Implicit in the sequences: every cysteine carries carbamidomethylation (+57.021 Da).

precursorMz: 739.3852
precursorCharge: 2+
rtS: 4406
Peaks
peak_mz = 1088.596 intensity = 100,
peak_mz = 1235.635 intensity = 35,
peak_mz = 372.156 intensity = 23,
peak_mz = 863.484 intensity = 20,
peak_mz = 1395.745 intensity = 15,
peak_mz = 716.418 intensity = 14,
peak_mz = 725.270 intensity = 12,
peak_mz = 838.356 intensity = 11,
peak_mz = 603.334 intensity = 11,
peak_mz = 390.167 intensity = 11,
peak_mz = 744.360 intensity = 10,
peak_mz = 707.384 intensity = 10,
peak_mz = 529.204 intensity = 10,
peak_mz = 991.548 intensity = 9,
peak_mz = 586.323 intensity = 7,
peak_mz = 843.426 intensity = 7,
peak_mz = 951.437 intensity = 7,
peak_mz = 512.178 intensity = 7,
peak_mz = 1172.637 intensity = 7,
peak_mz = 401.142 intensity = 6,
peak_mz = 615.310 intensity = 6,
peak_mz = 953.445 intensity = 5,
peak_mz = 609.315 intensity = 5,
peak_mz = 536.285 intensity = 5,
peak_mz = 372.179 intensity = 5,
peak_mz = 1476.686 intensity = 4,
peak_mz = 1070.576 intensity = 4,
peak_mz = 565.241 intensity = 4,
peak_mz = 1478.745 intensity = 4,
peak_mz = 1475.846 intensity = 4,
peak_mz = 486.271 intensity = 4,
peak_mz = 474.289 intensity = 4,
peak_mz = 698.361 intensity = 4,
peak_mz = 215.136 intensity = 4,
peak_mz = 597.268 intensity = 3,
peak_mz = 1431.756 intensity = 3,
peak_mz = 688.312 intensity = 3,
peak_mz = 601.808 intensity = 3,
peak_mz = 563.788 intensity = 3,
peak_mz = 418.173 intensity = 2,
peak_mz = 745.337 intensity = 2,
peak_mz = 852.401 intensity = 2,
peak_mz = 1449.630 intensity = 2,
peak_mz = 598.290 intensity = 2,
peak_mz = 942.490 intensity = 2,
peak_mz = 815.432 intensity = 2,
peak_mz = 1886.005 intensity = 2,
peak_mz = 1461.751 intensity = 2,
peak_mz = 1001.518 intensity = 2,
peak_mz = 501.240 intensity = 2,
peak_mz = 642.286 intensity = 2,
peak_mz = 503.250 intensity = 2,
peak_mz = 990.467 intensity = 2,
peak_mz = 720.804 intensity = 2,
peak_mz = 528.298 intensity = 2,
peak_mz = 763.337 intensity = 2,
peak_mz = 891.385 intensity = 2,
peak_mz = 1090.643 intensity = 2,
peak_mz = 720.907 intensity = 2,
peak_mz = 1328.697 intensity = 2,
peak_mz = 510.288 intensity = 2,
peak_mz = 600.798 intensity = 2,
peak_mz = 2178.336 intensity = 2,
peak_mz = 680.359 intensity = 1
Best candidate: EIM(ox)PQFLEEVVK
Probability correct: 99%
Modifications: oxidation on M3
Calculated mass: 1476.7534 Da
Mass error: +1.6 ppm
Cleavages seen: 7 of 11
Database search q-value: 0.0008
Measured neutral mass: 1476.756 Da
Residues the ladder does not order: E1-I2, E9-K12
Assigned peaks:
y4 474.289
y5 603.334
y6 716.418
y7 863.484
y8 991.548
y9 1088.596
y10 1235.635
b3 390.167
y9-H2O 1070.576
y9-NH3(2+) 536.285
y10-H2O(2+) 609.315
b3-H2O 372.156
b5-H2O 597.268
a2 215.136
precursor-CH4SO(2+) 707.384
internal PQFL 486.271
internal PQFLE 615.310
internal PQFLEE 744.360

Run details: Digestion of the proteins employed trypsin. Mass spectrometer used: timsTOF Pro.